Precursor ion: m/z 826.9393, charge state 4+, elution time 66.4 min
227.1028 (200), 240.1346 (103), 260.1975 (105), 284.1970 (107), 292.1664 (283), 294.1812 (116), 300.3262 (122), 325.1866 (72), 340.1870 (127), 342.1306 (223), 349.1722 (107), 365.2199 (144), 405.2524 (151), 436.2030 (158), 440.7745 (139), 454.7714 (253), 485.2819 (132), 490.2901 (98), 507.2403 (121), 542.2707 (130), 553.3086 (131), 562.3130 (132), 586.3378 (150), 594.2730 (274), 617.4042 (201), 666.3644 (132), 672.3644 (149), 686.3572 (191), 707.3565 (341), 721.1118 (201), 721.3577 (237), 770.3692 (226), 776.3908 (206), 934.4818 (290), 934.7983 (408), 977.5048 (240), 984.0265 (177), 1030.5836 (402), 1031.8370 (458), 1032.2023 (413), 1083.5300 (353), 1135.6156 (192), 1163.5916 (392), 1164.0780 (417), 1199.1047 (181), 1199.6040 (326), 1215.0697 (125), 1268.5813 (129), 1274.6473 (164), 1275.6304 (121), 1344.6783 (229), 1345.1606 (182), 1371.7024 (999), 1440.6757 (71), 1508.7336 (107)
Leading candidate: VLYKLPGHAGSINEVAFHPDEPIILSASSDK
Estimated confidence: probable
Mods: none; Chemical formula: C150H234N38O46; Calculated mass: 3303.7139 Da; Order not shown by the fragments: V1-K4, P6-H8, G10-S11, I12-H18, D20-E21, P22-I24, S29-K31
What each peak is:
| m/z | ion |
|---|---|
| 227.1028 | internal EP |
| 292.1664 | internal YK |
| 340.1870 | internal EPI |
| 342.1306 | internal PDE |
| 349.1722 | y3+ |
| 405.2524 | internal LYK |
| 436.2030 | y4+ |
| 454.7714 | b8++ |
| 490.2901 | b9++ |
| 507.2403 | y5+ |
| 553.3086 | b11-H2O++ |
| 562.3130 | b11++ |
| 594.2730 | y6+ |
| 617.4042 | b5+ |
| 686.3572 | y13++ |
| 707.3565 | y7+ |
| 934.4818 | y27+++ |
| 1030.5836 | y10+ |
| 1163.5916 | y22++ |
| 1199.1047 | y23++ |
| 1199.6040 | y23++ 13C |
| 1274.6473 | y12+ |
| 1344.6783 | y26++ |
| 1371.7024 | y13+ |

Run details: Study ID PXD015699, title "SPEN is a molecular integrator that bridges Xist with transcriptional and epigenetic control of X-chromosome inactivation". Sample source (organism): Mus musculus. enzyme=trypsin. The instrument in this experiment was Q Exactive HF-X; ions were fragmented by HCD.